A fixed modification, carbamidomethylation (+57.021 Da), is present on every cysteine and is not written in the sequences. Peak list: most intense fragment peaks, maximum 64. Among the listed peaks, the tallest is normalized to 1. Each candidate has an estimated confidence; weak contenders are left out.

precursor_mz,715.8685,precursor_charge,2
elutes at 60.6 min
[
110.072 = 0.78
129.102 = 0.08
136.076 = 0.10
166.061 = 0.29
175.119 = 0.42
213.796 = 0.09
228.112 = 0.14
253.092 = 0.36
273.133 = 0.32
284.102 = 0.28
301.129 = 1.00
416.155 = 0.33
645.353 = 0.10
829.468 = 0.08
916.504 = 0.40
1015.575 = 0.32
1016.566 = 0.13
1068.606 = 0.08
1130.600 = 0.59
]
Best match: YHDVSAIVELER
Estimated confidence: 0.99
Mods: none; Molecular formula: C63H99N17O21; Theoretical neutral mass: 1429.7201 Da; Error: +1.6 ppm; Explained intensity: 82%; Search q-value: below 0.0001; Precursor neutral mass: 1429.722 Da; Order taken from the database: Y1-H2, A6-I7, V8-E11
Peaks accounted for:
175.119 → y1
645.353 → y5
829.468 → y7
916.504 → y8
1015.575 → y9
1130.600 → y10
301.129 → b2
416.155 → b3
273.133 → a2
253.092 → int(HD)
110.072 → Imm-H
136.076 → Imm-Y

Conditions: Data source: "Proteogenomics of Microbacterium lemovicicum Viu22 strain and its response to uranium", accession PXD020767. Sampled organism(s): Microbacterium sp. LEw-1055. Conditions of this sample: strain: Viu22. Proteins were cut into peptides with trypsin. The instrument in this experiment was Q Exactive HF.